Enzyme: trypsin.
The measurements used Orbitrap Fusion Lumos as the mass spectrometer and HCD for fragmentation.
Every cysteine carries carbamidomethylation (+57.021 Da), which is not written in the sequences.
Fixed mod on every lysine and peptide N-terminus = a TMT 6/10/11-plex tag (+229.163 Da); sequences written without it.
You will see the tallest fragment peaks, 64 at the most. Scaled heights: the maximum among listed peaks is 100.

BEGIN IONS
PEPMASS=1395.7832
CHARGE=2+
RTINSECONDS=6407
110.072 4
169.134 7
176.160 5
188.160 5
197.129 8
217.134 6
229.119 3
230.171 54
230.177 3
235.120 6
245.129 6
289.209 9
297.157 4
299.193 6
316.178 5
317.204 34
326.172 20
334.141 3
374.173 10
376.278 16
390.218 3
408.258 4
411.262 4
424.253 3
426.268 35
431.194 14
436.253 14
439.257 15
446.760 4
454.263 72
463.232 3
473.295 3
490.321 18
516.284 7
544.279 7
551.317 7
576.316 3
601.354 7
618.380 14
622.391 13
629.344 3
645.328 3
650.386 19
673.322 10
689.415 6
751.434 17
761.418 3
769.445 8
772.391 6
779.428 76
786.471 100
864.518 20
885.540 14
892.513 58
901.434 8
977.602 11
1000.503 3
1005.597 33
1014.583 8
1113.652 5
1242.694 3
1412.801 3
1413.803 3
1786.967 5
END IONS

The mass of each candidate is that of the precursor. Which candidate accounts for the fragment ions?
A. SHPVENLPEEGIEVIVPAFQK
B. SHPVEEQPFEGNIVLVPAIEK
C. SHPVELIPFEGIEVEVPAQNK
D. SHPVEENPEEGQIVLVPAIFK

Candidate C. Ion matches (b and y): 6 for A, 6 for B, 17 for C and 6 for D.

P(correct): 99%
Fragment matches: {"110.072": "imm. H", "169.134": "internal-PV-CO", "197.129": "internal-PV", "217.134": "internal-PF-CO", "229.119": "internal-VE", "230.171": "intact tag", "235.120": "internal-HP", "245.129": "internal-PF", "289.209": "a1", "297.157": "internal-PAQ", "317.204": "b1", "326.172": "internal-PVE", "334.141": "internal-FEG", "374.173": "internal-PFE", "376.278": "y1", "426.268": "a2", "431.194": "internal-PFEG", "436.253": "b2-H2O", "439.257": "internal-PVEL", "454.263": "b2", "463.232": "internal-HPVE", "473.295": "y2-NH3", "490.321": "y2", "544.279": "internal-PFEGI", "551.317": "b3", "601.354": "y3-NH3", "618.380": "y3", "622.391": "a4", "650.386": "b4", "673.322": "internal-PFEGIE", "689.415": "y4", "751.434": "a5", "761.418": "b5-H2O", "769.445": "y5-NH3", "779.428": "b5", "786.471": "y5", "864.518": "a6", "885.540": "y6", "892.513": "b6", "977.602": "a7", "1005.597": "b7", "1014.583": "y7", "1113.652": "y8", "1242.694": "y9", "1412.801": "y11", "1413.803": "y11 13C"}